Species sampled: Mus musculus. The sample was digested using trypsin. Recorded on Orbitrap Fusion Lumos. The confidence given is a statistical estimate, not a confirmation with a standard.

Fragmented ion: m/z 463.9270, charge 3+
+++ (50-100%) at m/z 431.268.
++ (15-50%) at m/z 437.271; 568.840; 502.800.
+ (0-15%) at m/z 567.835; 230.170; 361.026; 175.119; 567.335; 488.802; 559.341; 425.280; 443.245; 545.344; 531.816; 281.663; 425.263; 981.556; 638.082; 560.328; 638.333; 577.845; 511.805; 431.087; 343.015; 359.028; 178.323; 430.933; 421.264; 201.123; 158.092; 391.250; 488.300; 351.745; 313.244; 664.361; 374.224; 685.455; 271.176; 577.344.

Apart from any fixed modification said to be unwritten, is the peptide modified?
Yes. To be listed: a TMT 6/10/11-plex tag on the N-terminus, phosphorylation on S3 and a TMT 6/10/11-plex tag on K6.

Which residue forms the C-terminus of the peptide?
R, that is, arginine.

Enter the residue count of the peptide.
Length: 8 residues.

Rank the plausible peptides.
[TMT6plex]-SGS[Phospho]FGK[TMT6plex]LR [firm]

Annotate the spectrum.
158.09: y1-NH3, 175.12: y1, 230.17: tag ion, 271.18: y2-NH3, 351.75: y4++, 374.22: b2, 425.28: y5++, 431.27: parent-H3PO4+++, 443.25: b3-H3PO4, 488.30: y7-H3PO4++, 502.80: b6-H3PO4++, 559.34: b7-H3PO4++, 685.46: y4-NH3

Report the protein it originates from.
Kinesin light chain 2 (Klc2, O88448), residues 537 to 544.

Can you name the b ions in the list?
b2.